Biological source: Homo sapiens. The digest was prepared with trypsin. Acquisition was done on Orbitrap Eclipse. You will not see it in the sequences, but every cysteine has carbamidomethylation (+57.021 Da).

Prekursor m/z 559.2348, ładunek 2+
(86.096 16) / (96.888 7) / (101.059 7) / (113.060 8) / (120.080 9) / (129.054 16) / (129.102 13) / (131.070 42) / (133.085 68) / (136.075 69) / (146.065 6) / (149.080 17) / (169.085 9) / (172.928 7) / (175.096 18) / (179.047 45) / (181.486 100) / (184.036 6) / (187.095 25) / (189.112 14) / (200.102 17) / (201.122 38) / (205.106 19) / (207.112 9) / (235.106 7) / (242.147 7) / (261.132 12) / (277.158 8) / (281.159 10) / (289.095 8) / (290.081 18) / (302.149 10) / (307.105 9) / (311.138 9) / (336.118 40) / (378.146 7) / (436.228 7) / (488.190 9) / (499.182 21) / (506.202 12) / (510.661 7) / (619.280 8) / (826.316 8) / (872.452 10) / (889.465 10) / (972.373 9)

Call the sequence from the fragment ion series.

Converting the precursor at m/z 559.2348 (2+) to neutral mass gives 1116.455 Da.

y series, C-terminal residue first, counted from water plus a proton (19.018):
y1 179.047: +160.029 = C(+57.02)
y2 307.105: +128.058 = Q
y3 378.146: +71.041 = A
y4 506.202: +128.056 = Q
y5 619.280: +113.078 = L/I
Taking the last y ion from MH+ leaves 498.18 = an unread stretch

b ions in order from the N-terminus, measured from a proton (1.007):
b(n) 336.118: +335.111 = an unread stretch
b(n) 499.182: +163.064 = Y

These singly charged ions give only part of the sequence: [335.111]YLQAQC. Any L could be I.

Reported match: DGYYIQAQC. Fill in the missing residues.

DGY weighs 335.112, for the gap of 335.111.
Its calculated mass is 1116.455 Da, and the precursor gives 1116.455.

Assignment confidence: almost certain, 99%
Peak labels:
86.10,imm L/I
136.08,imm Y
179.05,y1
289.10,y2-18
290.08,y2-17
307.11,y2
336.12,b3
378.15,y3
488.19,y4-18
499.18,b4
506.20,y4
619.28,y5